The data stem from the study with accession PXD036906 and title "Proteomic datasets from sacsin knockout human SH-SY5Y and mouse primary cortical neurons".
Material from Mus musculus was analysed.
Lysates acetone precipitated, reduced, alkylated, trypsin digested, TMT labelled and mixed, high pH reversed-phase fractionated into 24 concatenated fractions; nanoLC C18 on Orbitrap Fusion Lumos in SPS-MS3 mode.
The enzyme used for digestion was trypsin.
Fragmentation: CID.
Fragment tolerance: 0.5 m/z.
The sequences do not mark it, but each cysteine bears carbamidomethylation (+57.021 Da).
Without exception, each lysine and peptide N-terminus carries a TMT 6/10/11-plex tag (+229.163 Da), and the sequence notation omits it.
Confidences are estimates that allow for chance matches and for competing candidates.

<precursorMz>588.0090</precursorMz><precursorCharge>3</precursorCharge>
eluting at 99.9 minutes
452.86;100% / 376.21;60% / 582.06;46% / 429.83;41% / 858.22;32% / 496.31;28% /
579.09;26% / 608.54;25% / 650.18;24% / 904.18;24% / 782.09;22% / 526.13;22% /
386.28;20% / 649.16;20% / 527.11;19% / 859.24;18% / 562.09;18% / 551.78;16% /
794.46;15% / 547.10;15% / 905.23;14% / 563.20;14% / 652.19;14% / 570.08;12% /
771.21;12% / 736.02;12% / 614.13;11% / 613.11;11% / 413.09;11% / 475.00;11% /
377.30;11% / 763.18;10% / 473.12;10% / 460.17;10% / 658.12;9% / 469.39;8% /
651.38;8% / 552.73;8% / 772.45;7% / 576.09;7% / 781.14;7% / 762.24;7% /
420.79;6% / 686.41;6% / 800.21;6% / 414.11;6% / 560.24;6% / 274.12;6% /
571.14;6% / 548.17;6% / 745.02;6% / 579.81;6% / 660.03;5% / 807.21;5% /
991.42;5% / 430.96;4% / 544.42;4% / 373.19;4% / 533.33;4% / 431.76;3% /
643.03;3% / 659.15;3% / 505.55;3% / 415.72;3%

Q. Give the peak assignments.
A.
452.86  y8^2
460.17  y4
496.31  y9^2
547.10  y5
548.17  y5 13C
551.78  b8^2
582.06  precursor-H2O^3
652.19  b10^2
658.12  b4
659.15  b4 13C
660.03  y6
771.21  b5
794.46  b13^2
807.21  y7
858.22  b6
859.24  b6 13C
904.18  y8
905.23  y8 13C
991.42  y9

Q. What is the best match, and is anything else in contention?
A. ISPMLSPFISSVVR (prob. 0.99)

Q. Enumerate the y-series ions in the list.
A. y4, y5, y6, y7, y8 and y9.

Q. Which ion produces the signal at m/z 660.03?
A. Identity of m/z 660.03: y6 - the last 6 residues (ISSVVR), charge 1+.

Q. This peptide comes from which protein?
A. BRISC and BRCA1-A complex member 2 (Babam2, Q8K3W0), residues 10 to 23.

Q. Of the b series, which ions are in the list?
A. b4, b5, b6, b8, b10 and b13.